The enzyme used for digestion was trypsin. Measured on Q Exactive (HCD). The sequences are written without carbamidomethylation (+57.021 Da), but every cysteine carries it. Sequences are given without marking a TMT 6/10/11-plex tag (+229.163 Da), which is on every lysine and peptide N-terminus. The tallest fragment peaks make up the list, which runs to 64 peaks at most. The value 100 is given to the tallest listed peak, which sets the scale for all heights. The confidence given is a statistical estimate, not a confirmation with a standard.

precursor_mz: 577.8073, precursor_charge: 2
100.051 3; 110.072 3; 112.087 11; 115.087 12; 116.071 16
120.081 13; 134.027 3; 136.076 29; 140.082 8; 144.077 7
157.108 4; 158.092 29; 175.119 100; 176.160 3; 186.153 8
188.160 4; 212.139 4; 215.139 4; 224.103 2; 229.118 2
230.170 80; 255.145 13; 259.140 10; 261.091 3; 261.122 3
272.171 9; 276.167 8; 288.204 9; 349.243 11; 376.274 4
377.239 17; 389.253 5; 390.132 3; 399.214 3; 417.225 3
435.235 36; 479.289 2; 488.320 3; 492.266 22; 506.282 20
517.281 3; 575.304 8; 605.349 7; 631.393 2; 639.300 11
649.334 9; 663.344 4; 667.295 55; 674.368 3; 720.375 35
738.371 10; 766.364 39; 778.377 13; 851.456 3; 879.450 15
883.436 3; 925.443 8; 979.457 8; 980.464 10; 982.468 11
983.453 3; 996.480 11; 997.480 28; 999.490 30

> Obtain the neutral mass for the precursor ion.
The expression (m/z − 1.00728) × 2 evaluates to 1153.600 Da.

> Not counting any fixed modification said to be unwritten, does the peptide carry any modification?
Nope.

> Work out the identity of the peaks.
175.119 y1, 272.171 y2, 435.235 y3, 663.344 y5, 778.377 y6, 377.239 b1, 492.266 b2, 605.349 b3, 720.375 b4, 883.436 b5, 157.108 y1-H2O, 158.092 y1-NH3, 255.145 y2-NH3, 417.225 y3-H2O, 349.243 a1, 112.087 imm R-NH3, 120.081 imm F, 136.076 imm Y, 230.170 cleaved tag

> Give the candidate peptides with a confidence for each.
FDLDYPR
Chance of being right: 99%

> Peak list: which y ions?
y1, y2, y3, y5 and y6.